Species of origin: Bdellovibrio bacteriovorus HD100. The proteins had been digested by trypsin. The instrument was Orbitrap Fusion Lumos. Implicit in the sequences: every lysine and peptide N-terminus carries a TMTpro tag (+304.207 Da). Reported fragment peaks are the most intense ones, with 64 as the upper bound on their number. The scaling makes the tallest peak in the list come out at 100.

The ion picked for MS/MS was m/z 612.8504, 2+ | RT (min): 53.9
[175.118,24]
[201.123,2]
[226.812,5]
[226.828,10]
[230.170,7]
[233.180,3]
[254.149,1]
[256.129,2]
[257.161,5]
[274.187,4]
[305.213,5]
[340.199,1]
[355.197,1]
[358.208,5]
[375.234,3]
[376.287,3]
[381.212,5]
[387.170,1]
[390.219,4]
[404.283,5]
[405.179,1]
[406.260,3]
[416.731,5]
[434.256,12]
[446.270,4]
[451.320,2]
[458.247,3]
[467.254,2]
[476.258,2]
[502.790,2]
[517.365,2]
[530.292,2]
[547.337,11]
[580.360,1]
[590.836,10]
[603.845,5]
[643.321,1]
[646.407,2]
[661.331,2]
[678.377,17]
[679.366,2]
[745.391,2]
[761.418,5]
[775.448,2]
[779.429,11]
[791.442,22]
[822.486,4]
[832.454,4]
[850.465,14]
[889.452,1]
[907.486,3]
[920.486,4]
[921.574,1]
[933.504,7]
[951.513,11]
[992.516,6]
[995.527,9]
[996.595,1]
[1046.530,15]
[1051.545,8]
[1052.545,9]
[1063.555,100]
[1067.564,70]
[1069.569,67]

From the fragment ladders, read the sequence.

The precursor m/z of 612.8504 at charge 2+ translates to a neutral mass of 1223.686 Da.

y series, reading in from the C-terminus, initial value water plus a proton (19.018):
y1 175.118: +156.100 = R
y2 274.187: +99.069 = V
y3 375.234: +101.047 = T
y4 446.270: +71.036 = A
y? 791.442: +345.172 = an open gap
From the last y ion up to MH+: 433.25 = E with the terminal +304.21

With a proton (1.007) as the starting point, the b ladder from the N-terminus reads:
b1 434.256: +433.249 = E with the terminal +304.21
b2 547.337: +113.081 = L/I
b3 678.377: +131.040 = M
b4 779.429: +101.052 = T
b5 850.465: +71.036 = A
b6 951.513: +101.048 = T
From the last b ion to the whole peptide (MH+, less water): 255.17 = a gap that fits R + V (order open)

The matching sequence is ELMTATVR, which has a calculated mass of 1223.687 Da. The masses do not tell L from I, so that choice is not read from the ladders.

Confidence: 99%
Peak assignments:
  175.118 y1+
  257.161 y2-NH3+
  274.187 y2+
  305.213 tag ion
  358.208 y3-NH3+
  375.234 y3+
  405.179 internal MTAT
  406.260 a1+
  434.256 b1+
  446.270 y4+
  530.292 y5-NH3+
  547.337 b2+
  603.845 precursor-H2O++
  661.331 y6-NH3+
  678.377 b3+
  761.418 b4-H2O+
  779.429 b4+
  791.442 y7+
  832.454 b5-H2O+
  850.465 b5+
  933.504 b6-H2O+
  951.513 b6+